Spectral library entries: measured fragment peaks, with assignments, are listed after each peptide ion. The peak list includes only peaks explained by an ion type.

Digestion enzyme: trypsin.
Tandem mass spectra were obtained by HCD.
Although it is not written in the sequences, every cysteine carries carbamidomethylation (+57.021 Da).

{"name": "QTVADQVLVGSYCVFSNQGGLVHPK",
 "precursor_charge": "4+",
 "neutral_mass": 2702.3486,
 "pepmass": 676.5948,
 "mz": [159.076, 173.128, 185.164, 187.071, 201.123, 212.102, 213.159, 228.133, 235.118, 244.165, 315.130, 381.222, 428.230, 497.232, 515.244, 625.289, 626.282, 643.301, 654.666, 707.415, 721.862, 722.364, 724.355, 742.370, 837.443, 846.905, 847.408, 855.455, 875.417, 924.951, 981.490, 981.992, 1036.549, 1183.617, 1282.690],
 "int": [9, 10, 17, 10, 7, 8, 9, 6, 8, 31, 8, 20, 26, 8, 7, 21, 9, 36, 9, 8, 7, 9, 23, 45, 11, 9, 10, 22, 100, 56, 24, 34, 18, 21, 6],
 "ann": ["int. AD-CO", "int. TV-CO", "int. VL-CO", "int. AD", "int. TV", "b2-H2O", "int. VL", "int. QV", "int. HP", "y2", "int. ADQ", "y3", "y12+++", "b5-H2O", "b5", "b6-H2O", "b6-NH3", "b6", "y18+++", "y7", "y13++", "y13++ M+1", "b7-H2O", "b7", "b8-H2O", "y15++", "y15++ M+1", "b8", "y16++", "y17++", "y18++", "y18++ M+1", "y10", "y11", "y12"]}
Estimated confidence: 0.99